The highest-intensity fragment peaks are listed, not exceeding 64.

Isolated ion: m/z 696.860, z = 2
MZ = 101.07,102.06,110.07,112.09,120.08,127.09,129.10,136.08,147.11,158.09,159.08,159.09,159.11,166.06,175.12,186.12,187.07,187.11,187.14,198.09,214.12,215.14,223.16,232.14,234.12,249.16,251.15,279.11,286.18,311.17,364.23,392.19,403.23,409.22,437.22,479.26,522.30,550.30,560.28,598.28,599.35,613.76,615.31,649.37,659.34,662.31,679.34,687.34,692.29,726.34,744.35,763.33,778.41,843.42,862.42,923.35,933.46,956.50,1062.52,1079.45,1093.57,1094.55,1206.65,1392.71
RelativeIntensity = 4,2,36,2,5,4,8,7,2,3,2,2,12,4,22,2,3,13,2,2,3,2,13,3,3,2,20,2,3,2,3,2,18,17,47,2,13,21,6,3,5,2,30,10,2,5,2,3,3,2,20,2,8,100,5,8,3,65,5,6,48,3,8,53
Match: GEIHIVEPDLDR
How sure: 99%
Other possibilities: none
Formula: C60H97N17O21
Calculated mass: 1391.7045 Da
Bond coverage: 8 of 11
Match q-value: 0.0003
Order not fixed by the main ion series: G1-E2, P8-D9, L10-D11
Fragment assignments: 175.12: y1, 403.23: y3, 615.31: y5, 744.35: y6, 843.42: y7, 956.50: y8, 1093.57: y9, 1206.65: y10, 187.07: b2, 437.22: b4, 550.30: b5, 649.37: b6, 778.41: b7, 158.09: y1-NH3, 598.28: y5-NH3, 726.34: y6-H2O, 659.34: y11-H2O++, 159.08: a2, 409.22: a4, 522.30: a5, 1392.71: prec, 223.16: internal-IH-CO, 251.15: internal-IH, 364.23: internal-IHI, 479.26: internal-HIVE, 102.06: immonium E, 110.07: immonium H, 112.09: immonium R-NH3

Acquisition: The sample is from Enterobacter cloacae. Recorded for this sample: strain: ATCC 23355; material: cell lysate; extract: streptavidin enrichment of click-labelled proteins. The digest was prepared with trypsin. Acquisition was done on Q Exactive Plus. Fragment peaks have been charge-reduced to 1+ wherever their charge could be determined.